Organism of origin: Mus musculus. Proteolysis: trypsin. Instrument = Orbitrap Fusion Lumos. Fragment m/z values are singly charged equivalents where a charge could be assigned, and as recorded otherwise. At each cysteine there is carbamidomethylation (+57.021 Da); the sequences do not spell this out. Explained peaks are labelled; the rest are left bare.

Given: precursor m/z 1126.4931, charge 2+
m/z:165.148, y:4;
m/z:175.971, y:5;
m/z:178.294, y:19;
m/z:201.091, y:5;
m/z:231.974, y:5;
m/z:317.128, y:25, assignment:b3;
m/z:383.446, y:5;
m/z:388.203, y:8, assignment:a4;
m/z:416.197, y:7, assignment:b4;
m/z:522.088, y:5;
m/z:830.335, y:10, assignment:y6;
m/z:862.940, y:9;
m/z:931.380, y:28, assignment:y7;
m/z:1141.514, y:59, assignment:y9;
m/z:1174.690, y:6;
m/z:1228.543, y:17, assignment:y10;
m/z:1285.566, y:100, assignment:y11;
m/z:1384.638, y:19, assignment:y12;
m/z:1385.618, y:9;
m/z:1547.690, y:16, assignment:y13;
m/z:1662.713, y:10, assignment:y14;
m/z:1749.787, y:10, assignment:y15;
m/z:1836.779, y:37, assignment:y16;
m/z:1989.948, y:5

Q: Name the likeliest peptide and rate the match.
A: MGQVSSDYVGSPITCTCFSR [99%]

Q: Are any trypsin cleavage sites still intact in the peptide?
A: Missed sites: 0.

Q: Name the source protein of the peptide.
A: WD repeat domain-containing protein 83 (Wdr83, Q9DAJ4), residues 182 to 201.

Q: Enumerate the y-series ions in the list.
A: y6, y7, y9, y10, y11, y12, y13, y14, y15 and y16.